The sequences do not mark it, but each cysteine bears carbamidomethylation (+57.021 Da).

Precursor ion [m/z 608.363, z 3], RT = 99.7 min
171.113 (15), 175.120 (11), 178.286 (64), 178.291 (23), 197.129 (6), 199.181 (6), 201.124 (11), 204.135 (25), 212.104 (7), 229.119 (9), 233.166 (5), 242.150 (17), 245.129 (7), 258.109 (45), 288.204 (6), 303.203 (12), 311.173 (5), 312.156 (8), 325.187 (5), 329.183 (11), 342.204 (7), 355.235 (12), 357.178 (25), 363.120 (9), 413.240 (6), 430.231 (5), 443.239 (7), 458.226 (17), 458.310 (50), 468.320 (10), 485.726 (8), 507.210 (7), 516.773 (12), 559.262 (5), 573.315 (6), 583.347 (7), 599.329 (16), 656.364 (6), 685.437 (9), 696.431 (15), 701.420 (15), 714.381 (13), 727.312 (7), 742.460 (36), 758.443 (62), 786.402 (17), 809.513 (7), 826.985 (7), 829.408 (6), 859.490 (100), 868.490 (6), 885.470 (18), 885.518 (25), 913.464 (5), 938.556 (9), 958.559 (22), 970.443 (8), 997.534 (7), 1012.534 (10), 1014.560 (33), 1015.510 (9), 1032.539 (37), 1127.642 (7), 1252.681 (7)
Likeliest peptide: GLALLDLIEE[Methyl]GNLGLIR
Reliability: 90%
Modified residues: methylation on E10; Formula: C82H143N21O25; Theoretical neutral mass: 1822.0564 Da; Intensity explained: 31%; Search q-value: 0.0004; Taxon: Escherichia coli; Precursor neutral mass: 1822.067 Da
Fragment assignments:
  171.113 b2
  175.120 y1
  242.150 b3
  288.204 y2
  342.204 internal-LLD
  355.235 b4
  413.240 internal-ALLD
  458.310 y4
  468.320 b5
  583.347 b6
  685.437 y6
  696.431 b7
  742.460 y7
  809.513 b8
  826.985 y15^2
  868.490 y8-NH3
  885.518 y8
  938.556 b9
  997.534 y9-NH3
  1014.560 y9
  1127.642 y10
  1252.681 b12

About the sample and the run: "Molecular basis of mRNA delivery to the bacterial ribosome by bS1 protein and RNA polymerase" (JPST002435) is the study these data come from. Sample organism: Escherichia coli. Recorded for this sample: fraction: peptide SEC fraction 7. Digestion enzyme: trypsin. The spectra come from Orbitrap Fusion Lumos, and fragmentation was by HCD.